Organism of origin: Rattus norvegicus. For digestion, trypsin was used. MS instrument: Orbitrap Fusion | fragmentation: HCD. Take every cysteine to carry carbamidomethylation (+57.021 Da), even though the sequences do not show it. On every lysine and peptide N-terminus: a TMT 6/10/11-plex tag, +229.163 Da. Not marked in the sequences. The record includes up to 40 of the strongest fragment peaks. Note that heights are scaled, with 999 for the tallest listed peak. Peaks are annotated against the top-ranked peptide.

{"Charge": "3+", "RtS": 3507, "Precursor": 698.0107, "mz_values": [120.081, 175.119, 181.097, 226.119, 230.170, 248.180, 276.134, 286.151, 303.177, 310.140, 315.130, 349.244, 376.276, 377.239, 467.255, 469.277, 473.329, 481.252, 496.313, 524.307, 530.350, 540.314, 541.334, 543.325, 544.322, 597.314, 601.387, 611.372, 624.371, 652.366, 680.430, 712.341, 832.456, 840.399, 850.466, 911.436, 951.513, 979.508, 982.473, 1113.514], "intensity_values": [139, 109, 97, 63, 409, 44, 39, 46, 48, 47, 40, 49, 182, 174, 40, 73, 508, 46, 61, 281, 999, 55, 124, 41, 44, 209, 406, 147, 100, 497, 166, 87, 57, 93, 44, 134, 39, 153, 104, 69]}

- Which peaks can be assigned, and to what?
  immonium F (120.081), y1 (175.119), int. QP (226.119), tag ion (230.170), int. FQ (276.134), y2-NH3 (286.151), y2 (303.177), int. AQD (315.130), a1 (349.244), b1 (377.239), a2 (496.313), b2 (524.307), y4 (597.314), a3 (624.371), b3 (652.366), y5 (712.341), b5-H2O (832.456), y6 (840.399), b5 (850.466), y7 (911.436), a6 (951.513), b6 (979.508), y8 (982.473), y9 (1113.514)

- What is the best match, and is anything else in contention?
  FFQPTEMAAQDFFQR
Certainty: 99%

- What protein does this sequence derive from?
  AP-2 complex subunit alpha (Ap2a1, A0A8I6A4J2), residues 904 to 918.

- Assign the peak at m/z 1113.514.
  The identity of the m/z 1113.514 peak is y9: the last 9 residues (MAAQDFFQR), charge 1+.

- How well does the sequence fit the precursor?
  theoretical_mz=698.0102; error=+0.8 ppm.

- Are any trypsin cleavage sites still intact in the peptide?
  It has none.